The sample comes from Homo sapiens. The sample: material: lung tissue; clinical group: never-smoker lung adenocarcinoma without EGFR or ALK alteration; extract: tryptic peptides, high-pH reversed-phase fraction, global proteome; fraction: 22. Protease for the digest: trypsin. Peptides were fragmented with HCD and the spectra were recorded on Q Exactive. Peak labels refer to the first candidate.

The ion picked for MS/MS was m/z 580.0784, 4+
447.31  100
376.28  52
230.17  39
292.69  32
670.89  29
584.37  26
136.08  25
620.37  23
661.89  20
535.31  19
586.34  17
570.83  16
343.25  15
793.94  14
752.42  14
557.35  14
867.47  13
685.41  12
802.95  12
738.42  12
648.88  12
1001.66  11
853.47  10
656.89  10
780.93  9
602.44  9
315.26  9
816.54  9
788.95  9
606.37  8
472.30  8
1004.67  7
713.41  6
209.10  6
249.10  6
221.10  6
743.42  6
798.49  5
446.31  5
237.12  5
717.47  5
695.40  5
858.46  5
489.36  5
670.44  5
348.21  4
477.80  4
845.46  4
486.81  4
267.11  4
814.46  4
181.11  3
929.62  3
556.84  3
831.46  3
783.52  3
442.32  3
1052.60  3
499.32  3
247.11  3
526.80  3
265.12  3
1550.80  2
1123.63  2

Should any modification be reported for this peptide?
Yes. Mods: a TMT 6/10/11-plex tag on the N-terminus and a TMT 6/10/11-plex tag on K16.

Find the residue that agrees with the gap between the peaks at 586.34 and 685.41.
A difference of 99.07 is observed; it matches valine (V), residue mass 99.07.

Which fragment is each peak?
y1 +K[+229.1629] 376.28
y2 +A 447.31
y3 +H 584.37
y3++ 292.69
y4 +E 713.41
y5 +T 814.46
b1 +[+229.1629]-L 343.25
b2 +E 472.30
b3 +N 586.34
b4 +V 685.41
b5 +I 798.49
b6++ +R 477.80
b7++ +D 535.31
b8++ +A 570.83
b9++ +V 620.37
b10++ +T 670.89
b11++ +Y 752.42
b12++ +T 802.95
b13++ +E 867.47
y4-H2O 695.40
y4-H2O++ 348.21
b7-NH3 1052.60
b7-NH3++ 526.80
b8-NH3 1123.63
b10-H2O++ 661.89
b11-H2O++ 743.42
b12-H2O++ 793.94
b13-H2O++ 858.46
a1 315.26
HA-CO internal 181.11
HA internal 209.10
TY-CO internal 237.12
TY-H2O internal 247.11
EH-H2O internal 249.10
TY internal 265.12
EH internal 267.11
imm Y 136.08
intact tag 230.17

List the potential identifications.
[+229.1629]-LENVIRDAVTYTEHAK[+229.1629], probability 99%

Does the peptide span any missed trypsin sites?
1 left uncut: after R6.

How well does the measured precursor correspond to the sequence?
theoretical_mz=580.0784; error=+0.1 ppm.

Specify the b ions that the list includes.
b1, b2, b3, b4, b5, b6, b7, b8, b9, b10, b11, b12 and b13.

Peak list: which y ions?
y1, y2, y3, y4 and y5.